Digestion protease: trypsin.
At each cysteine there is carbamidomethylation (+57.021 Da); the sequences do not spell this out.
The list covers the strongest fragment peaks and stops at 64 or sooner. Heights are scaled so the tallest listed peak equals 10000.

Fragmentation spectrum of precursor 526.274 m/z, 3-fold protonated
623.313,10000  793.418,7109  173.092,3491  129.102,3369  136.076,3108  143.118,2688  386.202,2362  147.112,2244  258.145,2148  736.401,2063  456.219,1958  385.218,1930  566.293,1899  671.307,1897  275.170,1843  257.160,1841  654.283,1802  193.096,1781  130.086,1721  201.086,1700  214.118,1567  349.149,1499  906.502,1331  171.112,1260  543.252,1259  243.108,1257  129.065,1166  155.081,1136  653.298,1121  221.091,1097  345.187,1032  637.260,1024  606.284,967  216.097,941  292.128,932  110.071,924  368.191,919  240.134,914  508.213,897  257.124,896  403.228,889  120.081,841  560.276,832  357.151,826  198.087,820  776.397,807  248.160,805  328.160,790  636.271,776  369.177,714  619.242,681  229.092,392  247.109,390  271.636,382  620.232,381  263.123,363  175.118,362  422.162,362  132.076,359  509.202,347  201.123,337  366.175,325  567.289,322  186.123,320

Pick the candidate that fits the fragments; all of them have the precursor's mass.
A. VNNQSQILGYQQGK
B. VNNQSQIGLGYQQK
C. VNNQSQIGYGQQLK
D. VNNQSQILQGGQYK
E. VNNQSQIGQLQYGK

Final answer: B, VNNQSQIGLGYQQK.

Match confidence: near certain, 99%
Peak identities: y1-H2O 129.102, y1-NH3 130.086, imm Y 136.076, int(IG-CO) 143.118, y1 147.112, int(IG) 171.112, a2 186.123, int(GY-CO) 193.096, int(QS-H2O) 198.087, b2 214.118, int(QS) 216.097, int(GY) 221.091, int(NN) 229.092, int(NQ) 243.108, int(QQ) 257.124, y2-H2O 257.160, y2-NH3 258.145, y2 275.170, int(YQ) 292.128, b3 328.160, int(GYQ) 349.149, int(NNQ) 357.151, y3-H2O 385.218, y3-NH3 386.202, y3 403.228, b4 456.219, b5 543.252, y4 566.293, y5-NH3 606.284, y5 623.313, b6-H2O 653.298, b6-NH3 654.283, b6 671.307, y6 736.401, y7-NH3 776.397, y7 793.418, y8 906.502